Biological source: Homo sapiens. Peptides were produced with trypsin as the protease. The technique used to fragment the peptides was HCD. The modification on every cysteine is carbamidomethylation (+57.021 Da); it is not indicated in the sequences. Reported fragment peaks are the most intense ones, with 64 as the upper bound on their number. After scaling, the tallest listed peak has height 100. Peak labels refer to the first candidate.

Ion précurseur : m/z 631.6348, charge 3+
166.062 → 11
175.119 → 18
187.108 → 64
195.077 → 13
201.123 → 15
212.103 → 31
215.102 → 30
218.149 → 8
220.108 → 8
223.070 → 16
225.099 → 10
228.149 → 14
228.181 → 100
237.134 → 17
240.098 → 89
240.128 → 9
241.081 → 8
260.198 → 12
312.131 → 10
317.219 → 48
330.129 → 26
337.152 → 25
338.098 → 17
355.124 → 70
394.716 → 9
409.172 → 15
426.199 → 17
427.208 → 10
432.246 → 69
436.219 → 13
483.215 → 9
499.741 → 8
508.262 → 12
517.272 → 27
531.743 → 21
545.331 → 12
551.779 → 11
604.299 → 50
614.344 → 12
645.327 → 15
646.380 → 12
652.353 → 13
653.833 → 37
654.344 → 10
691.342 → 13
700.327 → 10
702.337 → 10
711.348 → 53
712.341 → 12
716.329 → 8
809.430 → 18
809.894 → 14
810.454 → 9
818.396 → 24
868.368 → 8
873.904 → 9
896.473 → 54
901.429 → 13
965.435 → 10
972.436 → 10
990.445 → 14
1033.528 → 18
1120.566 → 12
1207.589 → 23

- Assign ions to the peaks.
  260.198 -> y(2) +LK, 317.219 -> y(3) +G, 432.246 -> y(4) +N[Deamidated], 545.331 -> y(5) +I, 646.380 -> y(6) +T, 809.430 -> y(7) +Y, 896.473 -> y(8) +S, 1033.528 -> y(9) +H, 517.272 -> y(9)(2+), 1120.566 -> y(10) +S, 1207.589 -> y(11) +S, 604.299 -> y(11)(2+), 653.833 -> y(12)(2+) +V, 711.348 -> y(13)(2+) +D, 818.396 -> y(15)(2+) +DV, 873.904 -> b(16)(2+), 508.262 -> y(9)-H2O(2+), 551.779 -> y(10)-H2O(2+), 645.327 -> y(12)-NH3(2+), 702.337 -> y(13)-H2O(2+), 809.894 -> y(15)-NH3(2+), 240.098 -> b(2)-H2O, 241.081 -> b(2)-NH3, 355.124 -> b(3)-H2O, 187.108 -> internal VS, 215.102 -> internal DV, 225.099 -> internal SH, 312.131 -> internal SSH, 330.129 -> internal DVD

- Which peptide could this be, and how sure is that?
  EQDVDVSSHSYTIN[Deamidated]GLK (confidence 0.99)